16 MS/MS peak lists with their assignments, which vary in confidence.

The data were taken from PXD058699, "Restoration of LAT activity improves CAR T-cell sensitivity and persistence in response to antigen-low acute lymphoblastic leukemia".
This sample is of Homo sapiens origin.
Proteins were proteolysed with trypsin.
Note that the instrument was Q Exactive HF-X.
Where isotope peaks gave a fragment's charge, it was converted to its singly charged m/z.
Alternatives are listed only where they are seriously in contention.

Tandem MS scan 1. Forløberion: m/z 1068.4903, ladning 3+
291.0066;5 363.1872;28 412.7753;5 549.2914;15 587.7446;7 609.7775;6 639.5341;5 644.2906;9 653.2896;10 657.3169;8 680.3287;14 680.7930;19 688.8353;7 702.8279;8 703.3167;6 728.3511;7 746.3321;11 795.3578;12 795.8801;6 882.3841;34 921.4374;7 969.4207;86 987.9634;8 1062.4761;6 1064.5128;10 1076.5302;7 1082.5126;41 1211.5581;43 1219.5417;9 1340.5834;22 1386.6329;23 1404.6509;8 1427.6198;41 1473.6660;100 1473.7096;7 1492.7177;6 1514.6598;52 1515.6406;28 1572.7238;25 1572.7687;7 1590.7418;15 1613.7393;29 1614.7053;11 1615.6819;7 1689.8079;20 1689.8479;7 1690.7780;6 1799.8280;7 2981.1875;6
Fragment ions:
m/z 363.1872: y_3
m/z 549.2914: y_5
m/z 609.7775: b_10++
m/z 644.2906: b_11-H2O++
m/z 653.2896: b_11++
m/z 680.3287: y_6
m/z 702.8279: b_12++
m/z 746.3321: b_6
m/z 795.3578: y_7
m/z 795.8801: b_14++
m/z 882.3841: y_8
m/z 969.4207: y_9
m/z 987.9634: b_18-H2O++
m/z 1062.4761: prec-H2O+++
m/z 1064.5128: y_10-H2O
m/z 1082.5126: y_10
m/z 1211.5581: y_11
m/z 1340.5834: y_12
m/z 1386.6329: b_12-H2O
m/z 1404.6509: b_12
m/z 1427.6198: y_13
m/z 1473.6660: b_13-H2O
m/z 1514.6598: y_14
m/z 1572.7238: b_14-H2O
m/z 1590.7418: b_14
m/z 1613.7393: y_15
m/z 1689.8079: b_15
m/z 1799.8280: y_17
Best match: IPS(+79.97)PDRITEESVSVVSSEEISSDMSVSEK
Confidence: high
Other contenders: IPSPDRIT(+79.97)EESVSVVSSEEISSDMSVSEK [very low]
Localization is not certain.

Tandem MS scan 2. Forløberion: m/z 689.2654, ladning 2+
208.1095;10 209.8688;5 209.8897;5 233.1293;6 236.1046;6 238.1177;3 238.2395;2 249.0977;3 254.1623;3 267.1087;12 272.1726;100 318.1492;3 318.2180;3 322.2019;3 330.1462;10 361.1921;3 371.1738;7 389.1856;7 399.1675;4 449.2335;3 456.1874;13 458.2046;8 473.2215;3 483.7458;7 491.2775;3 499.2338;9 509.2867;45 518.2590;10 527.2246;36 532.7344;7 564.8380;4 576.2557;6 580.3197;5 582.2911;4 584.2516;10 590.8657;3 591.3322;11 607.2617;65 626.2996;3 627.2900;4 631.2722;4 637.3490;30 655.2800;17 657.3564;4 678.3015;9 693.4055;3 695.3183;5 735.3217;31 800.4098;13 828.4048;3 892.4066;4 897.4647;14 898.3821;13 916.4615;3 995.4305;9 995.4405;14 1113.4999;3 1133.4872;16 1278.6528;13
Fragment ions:
m/z 254.1623: y_2-H2O
m/z 272.1726: y_2
m/z 389.1856: PYGA internal
m/z 449.2335: y_9-H3PO4++
m/z 509.2867: y_5-H3PO4
m/z 532.7344: y_10-H3PO4++
m/z 576.2557: y_11-H3PO4++
m/z 580.3197: y_6-H3PO4
m/z 607.2617: y_5
m/z 637.3490: y_7-H3PO4
m/z 678.3015: y_6
m/z 735.3217: y_7
m/z 800.4098: y_8-H3PO4
m/z 897.4647: y_9-H3PO4
m/z 898.3821: y_8
m/z 995.4305: y_9
Best match: GASS(+79.97)PYGAPGT(+79.97)PR
Confidence: high
Other contenders: GAS(+79.97)SPYGAPGT(+79.97)PR [very low]
Localization is not certain.

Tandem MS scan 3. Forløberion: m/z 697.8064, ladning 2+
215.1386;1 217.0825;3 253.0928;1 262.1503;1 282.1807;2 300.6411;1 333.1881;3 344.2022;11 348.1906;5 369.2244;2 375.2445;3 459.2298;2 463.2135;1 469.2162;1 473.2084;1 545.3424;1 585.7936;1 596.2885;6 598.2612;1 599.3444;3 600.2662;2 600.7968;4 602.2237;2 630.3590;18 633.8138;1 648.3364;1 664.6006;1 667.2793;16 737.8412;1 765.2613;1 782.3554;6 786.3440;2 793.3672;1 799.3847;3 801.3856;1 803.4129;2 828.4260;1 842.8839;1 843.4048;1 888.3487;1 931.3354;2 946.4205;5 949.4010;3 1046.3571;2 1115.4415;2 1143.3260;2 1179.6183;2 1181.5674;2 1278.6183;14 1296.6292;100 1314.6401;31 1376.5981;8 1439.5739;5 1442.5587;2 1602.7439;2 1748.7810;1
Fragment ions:
m/z 262.1503: y_2
m/z 333.1881: y_3
m/z 469.2162: b_5
m/z 598.2612: b_6
m/z 630.3590: y_6
m/z 667.2793: b_7-H3PO4
m/z 765.2613: b_7
m/z 828.4260: y_8-H3PO4
m/z 931.3354: b_9-H2O
m/z 1115.4415: b_11-H2O
Best match: (-17.03)-QGSGRES(+79.97)PSLASR
Confidence: high

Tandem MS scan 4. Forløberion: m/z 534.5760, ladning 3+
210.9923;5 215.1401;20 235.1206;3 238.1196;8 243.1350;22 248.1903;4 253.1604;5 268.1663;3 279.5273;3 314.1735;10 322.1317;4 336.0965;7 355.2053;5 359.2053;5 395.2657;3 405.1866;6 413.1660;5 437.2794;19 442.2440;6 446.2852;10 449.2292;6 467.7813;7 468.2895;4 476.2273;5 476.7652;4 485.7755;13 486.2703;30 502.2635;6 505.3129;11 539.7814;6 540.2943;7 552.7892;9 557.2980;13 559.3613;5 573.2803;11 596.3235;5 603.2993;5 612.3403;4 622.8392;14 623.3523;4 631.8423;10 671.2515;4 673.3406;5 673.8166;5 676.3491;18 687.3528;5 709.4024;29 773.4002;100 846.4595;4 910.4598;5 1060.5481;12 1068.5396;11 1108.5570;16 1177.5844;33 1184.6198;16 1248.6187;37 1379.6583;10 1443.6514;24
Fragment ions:
m/z 238.1196: b_3-H2O
m/z 268.1663: PGL internal
m/z 336.0965: PAS(+79.97) internal
m/z 359.2053: y_3
m/z 442.2440: y_4-CH4SO
m/z 573.2803: b_12-H3PO4++
m/z 673.3406: y_13-H3PO4++
m/z 676.3491: y_6
m/z 709.4024: y_7-CH4SO
m/z 773.4002: y_7
m/z 846.4595: y_8-CH4SO
m/z 910.4598: y_8
m/z 1108.5570: y_10
m/z 1177.5844: y_11-H3PO4
m/z 1248.6187: y_12-H3PO4
m/z 1379.6583: y_13-CH4SO
m/z 1443.6514: y_13
Best match: SAPAS(+79.97)PTHPGLM(+15.99)SPR
Confidence: high
Other contenders: S(+79.97)APASPTHPGLM(+15.99)SPR [very low]
Localization is not certain.

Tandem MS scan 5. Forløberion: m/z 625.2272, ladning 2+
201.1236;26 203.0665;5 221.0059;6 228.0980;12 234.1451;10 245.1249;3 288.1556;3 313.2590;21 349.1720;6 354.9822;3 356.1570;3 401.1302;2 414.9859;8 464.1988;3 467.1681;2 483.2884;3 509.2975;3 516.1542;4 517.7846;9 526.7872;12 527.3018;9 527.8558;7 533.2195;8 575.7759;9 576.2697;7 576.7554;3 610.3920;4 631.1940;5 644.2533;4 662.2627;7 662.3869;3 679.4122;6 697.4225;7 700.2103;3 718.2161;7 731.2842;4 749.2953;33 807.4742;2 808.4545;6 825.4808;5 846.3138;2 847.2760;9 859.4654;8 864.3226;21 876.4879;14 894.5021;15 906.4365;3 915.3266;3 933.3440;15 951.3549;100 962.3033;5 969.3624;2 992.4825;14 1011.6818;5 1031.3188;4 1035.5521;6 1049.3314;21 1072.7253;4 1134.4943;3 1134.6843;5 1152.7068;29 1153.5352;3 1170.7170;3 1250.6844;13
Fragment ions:
m/z 201.1236: b_2
m/z 203.0665: SD internal
m/z 234.1451: y_2
m/z 288.1556: b_3
m/z 349.1720: y_3
m/z 464.1988: y_4
m/z 533.2195: y_5-H3PO4
m/z 631.1940: y_5
m/z 662.2627: y_6-H3PO4
m/z 749.2953: y_7-H3PO4
m/z 847.2760: y_7
m/z 864.3226: y_8-H3PO4
m/z 951.3549: y_9-H3PO4
m/z 962.3033: y_8
m/z 1031.3188: y_9-H2O
m/z 1049.3314: y_9
Best match: SLSDSES(+79.97)DDSK
Confidence: very high

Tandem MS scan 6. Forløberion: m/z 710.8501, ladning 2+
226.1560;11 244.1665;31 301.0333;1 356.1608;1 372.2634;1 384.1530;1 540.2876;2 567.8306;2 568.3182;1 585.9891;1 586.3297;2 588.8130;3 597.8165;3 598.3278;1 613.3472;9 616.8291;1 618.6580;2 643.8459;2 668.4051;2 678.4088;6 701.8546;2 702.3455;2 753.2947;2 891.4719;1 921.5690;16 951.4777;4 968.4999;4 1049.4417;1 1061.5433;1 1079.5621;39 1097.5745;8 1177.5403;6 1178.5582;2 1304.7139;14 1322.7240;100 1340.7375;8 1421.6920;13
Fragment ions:
m/z 226.1560: y_2-H2O
m/z 244.1665: y_2
m/z 372.2634: y_3
m/z 540.2876: b_12-H3PO4++
m/z 567.8306: y_12-H3PO4++
m/z 588.8130: b_13-H3PO4++
m/z 668.4051: y_7
m/z 701.8546: prec-H2O++
m/z 702.3455: prec-NH3++
m/z 753.2947: b_7
m/z 921.5690: y_9
m/z 951.4777: b_11-H3PO4
m/z 1049.4417: b_11
m/z 1079.5621: b_12-H3PO4
m/z 1177.5403: b_12
Best match: STSGS(+79.97)PRPAGAKPK
Confidence: low
Other contenders: STS(+79.97)GSPRPAGAKPK [very low]; S(+79.97)TSGSPRPAGAKPK [very low]
Localization is not certain.

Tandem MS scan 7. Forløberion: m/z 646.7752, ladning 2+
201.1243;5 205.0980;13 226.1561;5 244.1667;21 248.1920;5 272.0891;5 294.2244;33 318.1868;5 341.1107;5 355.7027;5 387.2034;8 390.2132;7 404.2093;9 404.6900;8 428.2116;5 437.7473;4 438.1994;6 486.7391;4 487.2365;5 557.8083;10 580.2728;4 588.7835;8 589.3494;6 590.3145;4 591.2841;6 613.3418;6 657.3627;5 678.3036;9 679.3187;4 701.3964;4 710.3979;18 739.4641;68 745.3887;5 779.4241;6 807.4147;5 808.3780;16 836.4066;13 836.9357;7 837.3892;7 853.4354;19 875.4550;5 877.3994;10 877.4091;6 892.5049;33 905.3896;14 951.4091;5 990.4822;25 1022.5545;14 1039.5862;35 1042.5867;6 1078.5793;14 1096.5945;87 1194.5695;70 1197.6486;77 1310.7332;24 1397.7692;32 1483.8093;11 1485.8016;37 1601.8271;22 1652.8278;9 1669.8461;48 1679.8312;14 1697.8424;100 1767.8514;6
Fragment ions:
m/z 205.0980: b_2
m/z 226.1561: y_2-H2O
m/z 244.1667: y_2
m/z 318.1868: b_3
m/z 355.7027: y_7-H3PO4++
m/z 387.2034: b_4-H3PO4
m/z 404.6900: y_7++
m/z 613.3418: y_6-H3PO4
m/z 710.3979: y_7-H3PO4
m/z 808.3780: y_7
m/z 877.3994: y_8-H3PO4
m/z 951.4091: b_9-H3PO4
m/z 990.4822: y_9-H3PO4
Best match: GFLS(+79.97)PGSRS(+79.97)PK
Confidence: moderate
Other contenders: GFLS(+79.97)PGS(+79.97)RSPK [very low]
Localization is not certain.

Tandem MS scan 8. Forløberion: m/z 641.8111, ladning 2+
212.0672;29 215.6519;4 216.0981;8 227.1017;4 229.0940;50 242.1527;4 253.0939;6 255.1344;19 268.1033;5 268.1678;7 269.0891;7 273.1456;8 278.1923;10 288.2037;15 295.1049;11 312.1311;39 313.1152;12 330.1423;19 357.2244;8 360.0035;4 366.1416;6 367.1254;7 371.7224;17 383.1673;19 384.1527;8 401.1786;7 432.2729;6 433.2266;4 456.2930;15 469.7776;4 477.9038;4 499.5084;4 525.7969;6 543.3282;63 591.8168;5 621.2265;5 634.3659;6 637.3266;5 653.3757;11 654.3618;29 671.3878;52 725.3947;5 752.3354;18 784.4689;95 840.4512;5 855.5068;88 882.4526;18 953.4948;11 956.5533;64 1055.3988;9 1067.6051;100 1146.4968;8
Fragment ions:
m/z 212.0672: b_2-NH3
m/z 216.0981: NT internal
m/z 229.0940: b_2
m/z 242.1527: LQ internal
m/z 288.2037: y_2
m/z 312.1311: b_3-H2O
m/z 313.1152: b_3-NH3
m/z 330.1423: b_3
m/z 357.2244: y_3-H3PO4
m/z 383.1673: b_4-H2O
m/z 384.1527: b_4-NH3
m/z 401.1786: b_4
m/z 456.2930: y_4-H3PO4
m/z 543.3282: y_5-H3PO4
m/z 671.3878: y_6-H3PO4
m/z 752.3354: y_6-NH3
m/z 784.4689: y_7-H3PO4
m/z 855.5068: y_8-H3PO4
m/z 882.4526: y_7
m/z 953.4948: y_8
m/z 956.5533: y_9-H3PO4
Best match: NNTALQSVS(+79.97)LR
Confidence: high

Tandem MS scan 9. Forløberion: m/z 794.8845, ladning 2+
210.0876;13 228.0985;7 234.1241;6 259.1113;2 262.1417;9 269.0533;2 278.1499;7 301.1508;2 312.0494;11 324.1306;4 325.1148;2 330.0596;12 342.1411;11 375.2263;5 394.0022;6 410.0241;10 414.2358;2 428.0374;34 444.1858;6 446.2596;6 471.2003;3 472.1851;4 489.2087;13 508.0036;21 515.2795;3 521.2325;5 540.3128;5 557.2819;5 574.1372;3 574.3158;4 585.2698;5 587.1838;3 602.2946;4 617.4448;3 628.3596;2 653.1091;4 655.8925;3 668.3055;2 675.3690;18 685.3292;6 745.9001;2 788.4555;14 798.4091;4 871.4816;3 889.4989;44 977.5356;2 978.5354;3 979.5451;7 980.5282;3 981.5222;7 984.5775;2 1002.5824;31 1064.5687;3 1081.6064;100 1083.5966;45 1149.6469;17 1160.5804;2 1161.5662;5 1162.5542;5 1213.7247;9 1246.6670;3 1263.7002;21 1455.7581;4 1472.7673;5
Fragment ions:
m/z 228.0985: b_3-H3PO4
m/z 262.1417: y_2
m/z 269.0533: b_2
m/z 301.1508: TQA internal
m/z 342.1411: b_4-H3PO4
m/z 375.2263: y_3
m/z 414.2358: LTQA internal
m/z 446.2596: y_4
m/z 489.2087: b_5-H3PO4
m/z 557.2819: y_5-NH3
m/z 574.3158: y_5
m/z 587.1838: b_5
m/z 602.2946: b_6-H3PO4
m/z 675.3690: y_6
m/z 745.9001: prec-H3PO4++
m/z 788.4555: y_7
m/z 871.4816: y_8-H2O
m/z 889.4989: y_8
m/z 984.5775: y_9-H2O
m/z 1002.5824: y_9
m/z 1149.6469: y_10
m/z 1246.6670: y_11-NH3
m/z 1263.7002: y_11
Best match: S(+79.97)TGNFLTLTQAIDK
Confidence: moderate
Other contenders: ST(+79.97)GNFLTLTQAIDK [very low]
Localization is not certain.

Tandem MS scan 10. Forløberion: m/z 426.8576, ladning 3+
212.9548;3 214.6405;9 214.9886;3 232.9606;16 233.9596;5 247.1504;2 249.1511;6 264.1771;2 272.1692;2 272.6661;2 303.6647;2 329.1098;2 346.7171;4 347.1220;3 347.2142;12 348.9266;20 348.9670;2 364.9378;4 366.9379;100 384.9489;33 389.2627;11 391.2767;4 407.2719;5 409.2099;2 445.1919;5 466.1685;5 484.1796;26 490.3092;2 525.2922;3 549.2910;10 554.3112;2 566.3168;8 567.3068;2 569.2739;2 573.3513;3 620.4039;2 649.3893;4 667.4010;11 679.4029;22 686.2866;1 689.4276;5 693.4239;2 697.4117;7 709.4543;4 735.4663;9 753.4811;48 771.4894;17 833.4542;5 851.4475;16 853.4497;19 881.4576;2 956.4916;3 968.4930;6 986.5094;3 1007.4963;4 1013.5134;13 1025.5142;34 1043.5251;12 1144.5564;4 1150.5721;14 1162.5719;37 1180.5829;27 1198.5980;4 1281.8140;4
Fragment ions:
m/z 214.6405: y_3++
m/z 249.1511: y_4-H3PO4++
m/z 466.1685: b_5-H2O
m/z 484.1796: b_5
m/z 697.4117: y_6-H3PO4
m/z 986.5094: y_9-H3PO4
m/z 1043.5251: y_10-H3PO4
Best match: HGSSDISS(+79.97)PRR
Confidence: high

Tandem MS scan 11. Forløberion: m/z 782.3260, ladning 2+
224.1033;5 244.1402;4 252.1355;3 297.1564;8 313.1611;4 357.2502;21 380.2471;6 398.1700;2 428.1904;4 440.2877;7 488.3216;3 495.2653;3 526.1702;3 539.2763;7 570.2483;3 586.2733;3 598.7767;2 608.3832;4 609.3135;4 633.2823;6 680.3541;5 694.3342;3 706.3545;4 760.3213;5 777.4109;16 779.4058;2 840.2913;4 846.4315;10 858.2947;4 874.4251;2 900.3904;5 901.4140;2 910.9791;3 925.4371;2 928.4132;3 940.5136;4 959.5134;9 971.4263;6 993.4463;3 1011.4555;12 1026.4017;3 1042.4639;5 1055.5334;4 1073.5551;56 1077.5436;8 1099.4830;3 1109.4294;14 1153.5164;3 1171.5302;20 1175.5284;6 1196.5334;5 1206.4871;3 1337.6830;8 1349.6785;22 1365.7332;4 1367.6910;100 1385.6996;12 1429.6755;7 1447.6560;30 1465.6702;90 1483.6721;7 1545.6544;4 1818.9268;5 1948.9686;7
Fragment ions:
m/z 244.1402: b_2
m/z 313.1611: b_3-H3PO4
m/z 357.2502: y_3
m/z 428.1904: b_4-H3PO4
m/z 440.2877: y_4-H3PO4
m/z 526.1702: b_4
m/z 608.3832: y_6-H3PO4
m/z 706.3545: y_6
m/z 760.3213: b_8-H3PO4
m/z 840.2913: b_8-H2O
m/z 858.2947: b_8
m/z 928.4132: b_10-H3PO4
m/z 940.5136: y_10-H3PO4
m/z 1026.4017: b_10
m/z 1055.5334: y_11-H3PO4
m/z 1109.4294: b_11-H3PO4
m/z 1153.5164: y_11
m/z 1206.4871: b_12-H3PO4
Best match: RSS(+79.97)DTSGSPAT(+79.97)PLK
Confidence: high
Other contenders: RS(+79.97)SDTSGSPAT(+79.97)PLK [very low]
Localization is not certain.

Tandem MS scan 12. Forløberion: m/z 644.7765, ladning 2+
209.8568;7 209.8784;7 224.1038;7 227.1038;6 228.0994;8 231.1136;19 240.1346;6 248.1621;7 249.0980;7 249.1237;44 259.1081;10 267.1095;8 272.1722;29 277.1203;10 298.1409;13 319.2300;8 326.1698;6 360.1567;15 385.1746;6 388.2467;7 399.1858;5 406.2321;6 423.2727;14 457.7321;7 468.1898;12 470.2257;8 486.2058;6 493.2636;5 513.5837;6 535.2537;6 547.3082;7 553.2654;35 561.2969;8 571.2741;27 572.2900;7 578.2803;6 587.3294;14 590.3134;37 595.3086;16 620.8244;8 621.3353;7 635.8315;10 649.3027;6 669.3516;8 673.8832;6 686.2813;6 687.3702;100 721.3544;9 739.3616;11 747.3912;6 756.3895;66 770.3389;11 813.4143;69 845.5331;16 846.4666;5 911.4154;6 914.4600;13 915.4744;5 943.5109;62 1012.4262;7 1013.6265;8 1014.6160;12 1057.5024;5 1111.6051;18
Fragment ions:
m/z 248.1621: y_2
m/z 249.1237: a_2
m/z 259.1081: b_2-H2O
m/z 277.1203: b_2
m/z 360.1567: b_3-H2O
m/z 406.2321: y_4
m/z 457.7321: y_10-H3PO4++
m/z 493.2636: y_5
m/z 590.3134: y_6
m/z 669.3516: y_7-H2O
m/z 687.3702: y_7
m/z 756.3895: y_8-H3PO4
m/z 813.4143: y_9-H3PO4
m/z 914.4600: y_10-H3PO4
m/z 1012.4262: y_10
Best match: EFTGS(+79.97)PPSSATK
Confidence: very high

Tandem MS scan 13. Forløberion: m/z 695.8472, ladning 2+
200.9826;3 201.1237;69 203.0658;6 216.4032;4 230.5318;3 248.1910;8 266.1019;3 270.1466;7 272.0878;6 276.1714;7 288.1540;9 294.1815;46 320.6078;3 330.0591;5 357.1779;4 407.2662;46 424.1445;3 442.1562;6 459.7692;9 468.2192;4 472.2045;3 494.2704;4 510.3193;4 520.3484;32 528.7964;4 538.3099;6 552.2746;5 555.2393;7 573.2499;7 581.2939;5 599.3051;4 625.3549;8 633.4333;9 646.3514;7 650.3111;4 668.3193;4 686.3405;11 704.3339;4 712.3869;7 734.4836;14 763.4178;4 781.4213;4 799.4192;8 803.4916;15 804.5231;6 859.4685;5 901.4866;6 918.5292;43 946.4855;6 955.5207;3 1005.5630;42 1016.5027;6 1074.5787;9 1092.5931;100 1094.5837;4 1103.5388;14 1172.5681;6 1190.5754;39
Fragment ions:
m/z 201.1237: b_2
m/z 203.0658: SD internal
m/z 270.1466: b_3-H2O
m/z 276.1714: y_2-H2O
m/z 288.1540: b_3
m/z 294.1815: y_2
m/z 357.1779: b_4-H2O
m/z 407.2662: y_3
m/z 459.7692: y_8-H3PO4++
m/z 472.2045: b_5-H2O
m/z 520.3484: y_4
m/z 552.2746: y_9++
m/z 633.4333: y_5
m/z 734.4836: y_6
m/z 901.4866: y_7
m/z 918.5292: y_8-H3PO4
m/z 1005.5630: y_9-H3PO4
m/z 1016.5027: y_8
m/z 1092.5931: y_10-H3PO4
m/z 1103.5388: y_9
m/z 1172.5681: y_10-H2O
m/z 1190.5754: y_10
Best match: SLSSDS(+79.97)TLLLFK
Confidence: very high

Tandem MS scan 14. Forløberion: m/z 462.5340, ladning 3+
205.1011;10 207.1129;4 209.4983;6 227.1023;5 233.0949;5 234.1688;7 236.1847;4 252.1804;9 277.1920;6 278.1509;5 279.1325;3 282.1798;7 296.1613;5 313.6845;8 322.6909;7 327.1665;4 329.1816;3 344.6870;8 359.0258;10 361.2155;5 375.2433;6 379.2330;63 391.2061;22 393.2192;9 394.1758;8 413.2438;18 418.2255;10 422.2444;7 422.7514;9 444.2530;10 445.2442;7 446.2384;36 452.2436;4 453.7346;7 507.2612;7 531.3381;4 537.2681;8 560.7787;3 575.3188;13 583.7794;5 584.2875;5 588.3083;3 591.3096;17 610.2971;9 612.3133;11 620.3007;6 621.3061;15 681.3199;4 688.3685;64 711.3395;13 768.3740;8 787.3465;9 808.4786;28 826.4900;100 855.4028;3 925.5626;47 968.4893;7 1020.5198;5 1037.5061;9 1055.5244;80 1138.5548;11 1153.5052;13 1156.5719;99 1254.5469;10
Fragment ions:
m/z 205.1011: a_2
m/z 233.0949: b_2
m/z 446.2384: y_4
m/z 612.3133: y_6-H3PO4
m/z 968.4893: y_9-H3PO4
m/z 1055.5244: y_10-H3PO4
m/z 1153.5052: y_10
m/z 1156.5719: y_11-H3PO4
m/z 1254.5469: y_11
Best match: MTSERAPS(+79.97)PSSR
Confidence: high

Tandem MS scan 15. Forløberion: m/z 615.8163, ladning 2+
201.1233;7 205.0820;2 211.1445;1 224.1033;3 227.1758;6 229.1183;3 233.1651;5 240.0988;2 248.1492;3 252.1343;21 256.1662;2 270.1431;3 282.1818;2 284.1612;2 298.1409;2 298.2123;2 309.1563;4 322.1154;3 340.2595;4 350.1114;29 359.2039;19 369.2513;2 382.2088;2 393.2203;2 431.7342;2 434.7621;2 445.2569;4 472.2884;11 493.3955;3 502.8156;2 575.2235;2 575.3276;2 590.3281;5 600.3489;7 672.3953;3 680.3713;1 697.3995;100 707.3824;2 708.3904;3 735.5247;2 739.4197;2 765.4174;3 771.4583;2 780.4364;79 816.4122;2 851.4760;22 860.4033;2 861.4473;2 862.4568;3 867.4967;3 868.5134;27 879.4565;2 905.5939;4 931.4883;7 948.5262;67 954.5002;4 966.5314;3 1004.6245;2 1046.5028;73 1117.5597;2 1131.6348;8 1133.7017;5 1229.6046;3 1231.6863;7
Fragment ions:
m/z 211.1445: LP internal
m/z 282.1818: b_3
m/z 350.1114: PAT(+79.97) internal
m/z 359.2039: y_3
m/z 472.2884: y_4
m/z 575.2235: PAT(+79.97)PQ internal
m/z 600.3489: y_5
m/z 680.3713: y_6-NH3
m/z 697.3995: y_6
m/z 780.4364: y_7-H3PO4
m/z 851.4760: y_8-H3PO4
m/z 860.4033: y_7-H2O
m/z 948.5262: y_9-H3PO4
m/z 1046.5028: y_9
Best match: ALPAT(+79.97)PQLPSR
Confidence: very high

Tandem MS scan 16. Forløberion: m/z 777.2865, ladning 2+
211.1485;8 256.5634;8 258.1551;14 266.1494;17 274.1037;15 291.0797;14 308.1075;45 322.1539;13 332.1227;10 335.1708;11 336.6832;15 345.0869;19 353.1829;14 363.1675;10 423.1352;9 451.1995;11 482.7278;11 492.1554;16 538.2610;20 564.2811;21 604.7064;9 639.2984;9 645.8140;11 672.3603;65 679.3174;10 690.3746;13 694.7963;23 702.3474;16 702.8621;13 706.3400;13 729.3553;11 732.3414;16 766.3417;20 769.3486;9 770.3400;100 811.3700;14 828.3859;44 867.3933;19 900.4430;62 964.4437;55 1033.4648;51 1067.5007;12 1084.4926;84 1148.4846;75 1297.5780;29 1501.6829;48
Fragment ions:
m/z 258.1551: y_2-CH4SO
m/z 308.1075: b_2
m/z 322.1539: y_2
m/z 423.1352: b_3
m/z 451.1995: y_3
m/z 482.7278: y_8++
m/z 492.1554: b_4-H3PO4
m/z 564.2811: y_4
m/z 679.3174: y_5
m/z 702.3474: y_6-CH4SO
m/z 766.3417: y_6
m/z 867.3933: y_7
m/z 900.4430: y_8-CH4SO
m/z 964.4437: y_8
m/z 1033.4648: y_9-H3PO4
m/z 1148.4846: y_10-H3PO4
Best match: FC(+57.02)DS(+79.97)PTSDLEM(+15.99)R
Confidence: very high